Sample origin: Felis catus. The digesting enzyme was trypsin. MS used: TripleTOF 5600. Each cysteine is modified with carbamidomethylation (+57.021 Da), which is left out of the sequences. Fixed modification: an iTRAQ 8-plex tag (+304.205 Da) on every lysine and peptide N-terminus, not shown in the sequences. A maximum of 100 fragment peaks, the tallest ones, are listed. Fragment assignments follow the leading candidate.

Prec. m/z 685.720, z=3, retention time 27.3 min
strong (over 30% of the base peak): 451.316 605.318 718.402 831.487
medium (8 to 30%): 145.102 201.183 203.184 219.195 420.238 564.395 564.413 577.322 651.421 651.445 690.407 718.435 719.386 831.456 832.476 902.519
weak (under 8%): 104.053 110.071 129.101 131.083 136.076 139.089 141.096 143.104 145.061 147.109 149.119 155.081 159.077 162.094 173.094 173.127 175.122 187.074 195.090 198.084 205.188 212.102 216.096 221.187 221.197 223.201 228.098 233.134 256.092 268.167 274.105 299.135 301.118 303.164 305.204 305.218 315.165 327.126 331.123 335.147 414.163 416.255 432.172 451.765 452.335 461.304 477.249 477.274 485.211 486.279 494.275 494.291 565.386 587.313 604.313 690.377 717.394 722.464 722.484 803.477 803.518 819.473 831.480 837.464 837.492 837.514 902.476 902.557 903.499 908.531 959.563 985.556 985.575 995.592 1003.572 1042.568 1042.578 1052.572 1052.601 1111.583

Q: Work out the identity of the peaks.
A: 451.316: y1, 564.395: y2, 651.445: y3, 722.464: y4, 837.492: y5, 908.531: y6, 1052.601: y8, 577.322: y9++, 420.238: b1, 605.318: b3, 718.402: b4, 831.487: b5, 902.519: b6, 1003.572: b7, 819.473: y5-H2O, 587.313: b3-H2O, 985.556: b7-H2O, 1042.578: b8-H2O, 690.407: a4, 131.083: TG-CO internal, 145.061: GS internal, 159.077: TG internal, 216.096: GSA internal, 331.123: GSAD internal

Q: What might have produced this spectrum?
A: DGQLIATGSADASIK (prob. 99%)

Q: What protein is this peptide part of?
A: Cleavage stimulation factor 50 kDa subunit (CSTF1, A0ABI7WM47), residues 200 to 214.